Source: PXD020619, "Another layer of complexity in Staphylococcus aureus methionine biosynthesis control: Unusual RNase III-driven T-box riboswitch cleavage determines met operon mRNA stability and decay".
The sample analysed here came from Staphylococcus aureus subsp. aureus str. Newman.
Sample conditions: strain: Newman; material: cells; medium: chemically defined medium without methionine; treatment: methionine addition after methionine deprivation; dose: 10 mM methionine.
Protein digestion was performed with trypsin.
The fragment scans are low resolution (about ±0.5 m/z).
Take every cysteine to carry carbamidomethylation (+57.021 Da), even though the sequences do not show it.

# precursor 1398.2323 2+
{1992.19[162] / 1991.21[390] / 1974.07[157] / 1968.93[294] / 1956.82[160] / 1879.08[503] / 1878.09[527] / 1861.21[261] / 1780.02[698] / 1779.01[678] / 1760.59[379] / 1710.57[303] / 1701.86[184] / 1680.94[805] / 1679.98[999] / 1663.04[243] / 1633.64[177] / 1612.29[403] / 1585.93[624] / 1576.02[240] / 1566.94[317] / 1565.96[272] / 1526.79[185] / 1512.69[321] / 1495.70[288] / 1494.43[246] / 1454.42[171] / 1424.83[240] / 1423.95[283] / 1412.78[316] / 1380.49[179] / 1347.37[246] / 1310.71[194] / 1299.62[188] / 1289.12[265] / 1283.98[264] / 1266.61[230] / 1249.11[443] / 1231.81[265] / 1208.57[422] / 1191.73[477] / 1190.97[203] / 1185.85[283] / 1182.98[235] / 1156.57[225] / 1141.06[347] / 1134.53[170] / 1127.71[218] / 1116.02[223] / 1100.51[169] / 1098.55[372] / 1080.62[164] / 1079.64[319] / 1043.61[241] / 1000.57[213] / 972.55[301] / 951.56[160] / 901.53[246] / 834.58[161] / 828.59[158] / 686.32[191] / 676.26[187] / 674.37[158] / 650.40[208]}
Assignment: LADDNYLLVVNAANTEK[+8.0142]DFNWILK[+8.0142] [99%]
Chemical formula: C115[13C]12H195N27[15N]4O39; Theoretical neutral mass: 2794.4512 Da; Intensity explained: 44%; Taxon: Staphylococcus aureus; Observed mass: 2794.450 Da
Peak identities:
{1992.19[162] [y17 13C] / 1991.21[390] [y17] / 1974.07[157] [y17-NH3] / 1968.93[294] [unassigned] / 1956.82[160] [unassigned] / 1879.08[503] [y16 13C] / 1878.09[527] [y16] / 1861.21[261] [unassigned] / 1780.02[698] [y15 13C] / 1779.01[678] [y15] / 1760.59[379] [unassigned] / 1710.57[303] [unassigned] / 1701.86[184] [unassigned] / 1680.94[805] [y14 13C] / 1679.98[999] [y14] / 1663.04[243] [unassigned] / 1633.64[177] [unassigned] / 1612.29[403] [unassigned] / 1585.93[624] [unassigned] / 1576.02[240] [unassigned] / 1566.94[317] [y13 13C] / 1565.96[272] [y13] / 1526.79[185] [unassigned] / 1512.69[321] [unassigned] / 1495.70[288] [unassigned] / 1494.43[246] [unassigned] / 1454.42[171] [unassigned] / 1424.83[240] [y11 13C] / 1423.95[283] [y11] / 1412.78[316] [unassigned] / 1380.49[179] [unassigned] / 1347.37[246] [unassigned] / 1310.71[194] [unassigned] / 1299.62[188] [unassigned] / 1289.12[265] [unassigned] / 1283.98[264] [unassigned] / 1266.61[230] [unassigned] / 1249.11[443] [y21++] / 1231.81[265] [unassigned] / 1208.57[422] [y9 or b21++] / 1191.73[477] [unassigned] / 1190.97[203] [unassigned] / 1185.85[283] [unassigned] / 1182.98[235] [unassigned] / 1156.57[225] [unassigned] / 1141.06[347] [unassigned] / 1134.53[170] [unassigned] / 1127.71[218] [unassigned] / 1116.02[223] [unassigned] / 1100.51[169] [unassigned] / 1098.55[372] [unassigned] / 1080.62[164] [y8 13C] / 1079.64[319] [y8] / 1043.61[241] [y18-H2O++] / 1000.57[213] [b9-NH3] / 972.55[301] [unassigned] / 951.56[160] [unassigned] / 901.53[246] [b8-NH3] / 834.58[161] [unassigned] / 828.59[158] [y6] / 686.32[191] [unassigned] / 676.26[187] [unassigned] / 674.37[158] [b6-H2O] / 650.40[208] [unassigned]}